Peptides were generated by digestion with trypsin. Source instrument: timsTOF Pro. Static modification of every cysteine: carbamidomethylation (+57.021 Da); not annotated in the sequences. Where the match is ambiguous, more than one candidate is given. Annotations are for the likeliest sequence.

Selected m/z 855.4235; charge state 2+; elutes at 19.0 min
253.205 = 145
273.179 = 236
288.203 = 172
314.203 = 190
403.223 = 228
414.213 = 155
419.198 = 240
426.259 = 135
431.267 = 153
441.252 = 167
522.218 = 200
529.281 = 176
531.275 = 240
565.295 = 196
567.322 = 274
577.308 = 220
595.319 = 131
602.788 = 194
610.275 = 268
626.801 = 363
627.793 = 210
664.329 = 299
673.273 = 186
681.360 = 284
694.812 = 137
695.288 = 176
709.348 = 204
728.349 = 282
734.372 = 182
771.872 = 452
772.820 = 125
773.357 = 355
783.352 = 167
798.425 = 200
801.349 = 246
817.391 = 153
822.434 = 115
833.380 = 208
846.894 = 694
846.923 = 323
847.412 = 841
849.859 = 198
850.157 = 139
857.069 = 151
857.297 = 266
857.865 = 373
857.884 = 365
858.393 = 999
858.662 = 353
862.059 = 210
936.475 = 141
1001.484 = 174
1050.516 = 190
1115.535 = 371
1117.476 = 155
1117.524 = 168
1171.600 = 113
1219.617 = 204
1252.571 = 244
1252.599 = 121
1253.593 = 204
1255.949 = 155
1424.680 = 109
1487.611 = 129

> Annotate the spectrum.
288.203: y2, 403.223: y3, 531.275: y4, 1001.484: y8, 1115.535: y9, 1252.599: y10, 626.801: y10^2, 595.319: b6, 709.348: b7, 822.434: b8, 936.475: b9, 1050.516: b10, 577.308: b6-H2O, 567.322: a6, 681.360: a7, 846.923: precursor-NH3^2

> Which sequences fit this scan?
1) SGSIIHNLNNEQDIR [99%]

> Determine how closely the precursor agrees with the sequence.
Theoretical m/z = 855.4319, thus error = -9.8 ppm.